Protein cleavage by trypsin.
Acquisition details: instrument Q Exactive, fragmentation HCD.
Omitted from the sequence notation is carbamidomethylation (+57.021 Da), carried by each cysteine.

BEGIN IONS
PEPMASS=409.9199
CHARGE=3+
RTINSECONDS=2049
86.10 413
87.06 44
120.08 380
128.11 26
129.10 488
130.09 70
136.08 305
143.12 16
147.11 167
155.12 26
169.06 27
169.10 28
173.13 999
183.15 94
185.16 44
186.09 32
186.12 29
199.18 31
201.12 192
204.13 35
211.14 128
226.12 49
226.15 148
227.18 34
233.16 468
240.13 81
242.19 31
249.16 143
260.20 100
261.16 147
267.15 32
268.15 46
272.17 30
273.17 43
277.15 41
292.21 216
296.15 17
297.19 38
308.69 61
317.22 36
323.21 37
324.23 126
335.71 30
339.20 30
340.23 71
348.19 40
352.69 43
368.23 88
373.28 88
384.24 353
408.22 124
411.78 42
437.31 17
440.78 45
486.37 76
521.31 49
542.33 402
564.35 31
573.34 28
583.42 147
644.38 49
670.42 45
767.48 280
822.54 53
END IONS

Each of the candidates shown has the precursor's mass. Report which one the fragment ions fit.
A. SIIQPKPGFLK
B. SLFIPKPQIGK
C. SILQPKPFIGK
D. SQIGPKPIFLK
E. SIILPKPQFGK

Answer: B, SLFIPKPQIGK. Matched b and y ions per candidate: 4 for A, 11 for B, 4 for C, 3 for D and 4 for E.

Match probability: 99%
Identified fragments:
147.11 y1
204.13 y2
317.22 y3
542.33 y5
670.42 y6
335.71 y6++
767.48 y7
384.24 y7++
440.78 y8++
201.12 b2
348.19 b3
129.10 y1-H2O
130.09 y1-NH3
186.12 y2-H2O
173.13 a2
183.15 internal IP-CO
211.14 internal IP
226.12 internal PQ
226.15 internal PK
233.16 internal LF-CO
261.16 internal LF
323.21 internal PKP
339.20 internal PQI
564.35 internal PKPQI
86.10 imm(L/I)
120.08 imm(F)